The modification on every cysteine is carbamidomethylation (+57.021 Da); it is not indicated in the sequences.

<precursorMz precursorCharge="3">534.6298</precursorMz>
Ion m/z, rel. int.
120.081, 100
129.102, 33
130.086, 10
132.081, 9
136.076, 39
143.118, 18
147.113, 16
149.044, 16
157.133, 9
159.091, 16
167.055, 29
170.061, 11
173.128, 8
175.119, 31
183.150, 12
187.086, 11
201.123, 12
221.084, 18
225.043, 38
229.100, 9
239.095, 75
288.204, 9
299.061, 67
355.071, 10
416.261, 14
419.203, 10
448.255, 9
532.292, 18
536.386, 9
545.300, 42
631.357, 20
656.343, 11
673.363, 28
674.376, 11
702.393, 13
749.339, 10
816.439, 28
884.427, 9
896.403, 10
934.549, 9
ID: FRDLVANLQEQLR
Confidence: near certain
Molecular formula: C70H116N22O21
Theoretical neutral mass: 1600.8685 Da
Observed mass: 1600.868 Da
Peak identities:
  120.081 immonium F
  175.119 y1
  288.204 y2
  416.261 y3
  419.203 b3
  532.292 b4
  545.300 y4
  631.357 b5
  656.343 y5-NH3
  673.363 y5
  702.393 b6
  816.439 b7

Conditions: Sample origin: Elysia crispata. Mucus extracted in Tris/urea/SDS buffer, reduced, alkylated, acetone-precipitated; SDS-PAGE, in-gel trypsin digestion; nanoLC (EASY-Spray C18, 120 min gradient) on Q Exactive Orbitrap MS/MS. Sample details: material: mucus; time: adult. The peptides come from proteins digested with trypsin. For these measurements the instrument was Q Exactive and fragmentation was done by HCD.